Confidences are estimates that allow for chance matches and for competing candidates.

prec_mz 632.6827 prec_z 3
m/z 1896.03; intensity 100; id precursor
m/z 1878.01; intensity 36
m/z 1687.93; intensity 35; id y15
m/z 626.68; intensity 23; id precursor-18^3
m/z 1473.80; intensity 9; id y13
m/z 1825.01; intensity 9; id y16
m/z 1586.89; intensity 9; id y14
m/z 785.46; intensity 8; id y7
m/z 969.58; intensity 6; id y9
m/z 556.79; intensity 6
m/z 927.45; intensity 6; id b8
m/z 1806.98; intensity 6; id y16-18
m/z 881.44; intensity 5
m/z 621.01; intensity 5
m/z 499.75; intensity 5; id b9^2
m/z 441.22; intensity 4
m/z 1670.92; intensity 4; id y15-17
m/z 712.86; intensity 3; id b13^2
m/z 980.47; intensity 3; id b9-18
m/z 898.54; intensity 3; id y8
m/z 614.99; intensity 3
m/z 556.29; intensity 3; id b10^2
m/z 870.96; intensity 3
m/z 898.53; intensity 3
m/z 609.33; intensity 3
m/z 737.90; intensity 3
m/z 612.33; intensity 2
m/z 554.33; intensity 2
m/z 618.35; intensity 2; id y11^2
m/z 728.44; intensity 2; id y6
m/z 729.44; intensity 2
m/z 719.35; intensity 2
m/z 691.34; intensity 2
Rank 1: AHTLTHEHALGQQALLR, probability 0.99
PTMs: none
Chemical formula: C82H134N28O24
Precursor error: +7.2 ppm
Backbone bonds with an ion: 10 of 16
Observed mass: 1895.026 Da
Residues the ladder does not order: T5-H6, E7-H8, A14-R17

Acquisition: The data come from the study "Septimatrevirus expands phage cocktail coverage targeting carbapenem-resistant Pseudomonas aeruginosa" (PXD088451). Proteolytic enzyme: trypsin. The data come from timsTOF HT.